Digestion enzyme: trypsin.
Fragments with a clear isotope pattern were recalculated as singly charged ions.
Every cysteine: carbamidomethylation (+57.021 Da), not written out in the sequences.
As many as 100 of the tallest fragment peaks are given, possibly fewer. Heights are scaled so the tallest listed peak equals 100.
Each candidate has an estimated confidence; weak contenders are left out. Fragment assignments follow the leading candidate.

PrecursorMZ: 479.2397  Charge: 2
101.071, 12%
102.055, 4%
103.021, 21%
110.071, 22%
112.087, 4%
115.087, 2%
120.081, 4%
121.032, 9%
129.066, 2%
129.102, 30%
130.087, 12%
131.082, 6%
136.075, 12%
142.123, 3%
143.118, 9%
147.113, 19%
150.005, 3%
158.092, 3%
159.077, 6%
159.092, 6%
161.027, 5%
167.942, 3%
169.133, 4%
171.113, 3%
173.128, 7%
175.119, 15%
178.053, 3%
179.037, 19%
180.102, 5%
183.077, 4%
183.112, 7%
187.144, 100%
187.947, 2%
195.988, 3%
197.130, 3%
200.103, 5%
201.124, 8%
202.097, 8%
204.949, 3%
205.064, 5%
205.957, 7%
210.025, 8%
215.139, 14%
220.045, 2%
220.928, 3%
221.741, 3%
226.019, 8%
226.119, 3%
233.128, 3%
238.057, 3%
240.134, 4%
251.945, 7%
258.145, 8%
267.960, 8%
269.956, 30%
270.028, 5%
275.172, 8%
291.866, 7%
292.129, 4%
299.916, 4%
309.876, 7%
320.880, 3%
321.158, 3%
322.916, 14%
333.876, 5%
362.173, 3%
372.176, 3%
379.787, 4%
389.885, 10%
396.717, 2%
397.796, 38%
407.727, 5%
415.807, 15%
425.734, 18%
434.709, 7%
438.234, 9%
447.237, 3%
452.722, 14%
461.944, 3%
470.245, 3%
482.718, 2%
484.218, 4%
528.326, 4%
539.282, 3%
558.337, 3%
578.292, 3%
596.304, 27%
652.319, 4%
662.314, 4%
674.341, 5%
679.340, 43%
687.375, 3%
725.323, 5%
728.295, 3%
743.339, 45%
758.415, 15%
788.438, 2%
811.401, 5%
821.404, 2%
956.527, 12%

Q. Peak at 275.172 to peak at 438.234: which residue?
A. Delta = 163.062; match: tyrosine (Y) (residue mass 163.063).

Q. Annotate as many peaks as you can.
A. 147.113 y1 +K, 275.172 y2 +Q, 438.234 y3 +Y, 539.282 y4 +T, 596.304 y5 +G, 743.339 y6 +M(ox), 372.176 y6^2+, 215.139 b2 +TL, 362.173 b3 +M(ox), 129.102 y1-H2O, 130.087 y1-NH3, 258.145 y2-NH3, 578.292 y5-H2O, 679.340 y6-CH4SO, 725.323 y6-H2O, 197.130 b2-H2O, 187.144 a2, 447.237 precursor-CH4SO^2+, 101.071 imm. Q, 136.075 imm. Y

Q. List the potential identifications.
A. TLM(ox)GTYQK
Conf.: high

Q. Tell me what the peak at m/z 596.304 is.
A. That peak, m/z 596.304, is y5: the last 5 residues (GTYQK), charge 1+.

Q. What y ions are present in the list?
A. y1, y2, y3, y4, y5 and y6.